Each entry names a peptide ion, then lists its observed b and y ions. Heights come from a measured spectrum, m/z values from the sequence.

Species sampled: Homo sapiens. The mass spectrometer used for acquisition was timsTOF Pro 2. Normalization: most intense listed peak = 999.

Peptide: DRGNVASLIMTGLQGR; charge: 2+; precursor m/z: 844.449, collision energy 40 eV
BEGIN PEAKS
(272.14 500) b2
(443.20 416) b4
(530.30 285) y5
(542.27 619) b5
(613.31 630) b6
(700.34 999) b7
(762.39 440) y7
(813.42 166) b8
(988.56 119) y9
(1075.59 809) y10
(1146.63 476) y11
(1158.59 119) b11
(1215.61 488) b12
(1245.70 380) y12
(1359.74 868) y13
(1416.76 131) y14
END PEAKS

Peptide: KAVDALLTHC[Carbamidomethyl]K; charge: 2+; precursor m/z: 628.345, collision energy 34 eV
BEGIN PEAKS
(299.21 285) b3
(307.14 606) y2
(414.23 428) b4
(444.20 999) y3
(545.25 547) y4
(598.36 285) b6
(658.33 297) y5
(711.44 262) b7
(771.42 274) y6
(842.46 452) y7
(949.55 701) b9
(957.48 535) y8
(1056.55 274) y9
(1127.59 690) y10
END PEAKS

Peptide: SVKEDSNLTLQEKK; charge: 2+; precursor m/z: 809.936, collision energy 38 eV
BEGIN PEAKS
(275.21 362) y2
(404.25 500) y3
(444.25 241) b4
(532.31 620) y4
(559.27 465) b5
(645.39 413) y5
(746.44 740) y6
(973.57 190) y8
(974.48 215) b9
(1060.60 431) y9
(1087.56 86) b10
(1175.63 999) y10
(1215.62 95) b11
(1304.67 129) y11
(1344.66 215) b12
(1432.76 560) y12
END PEAKS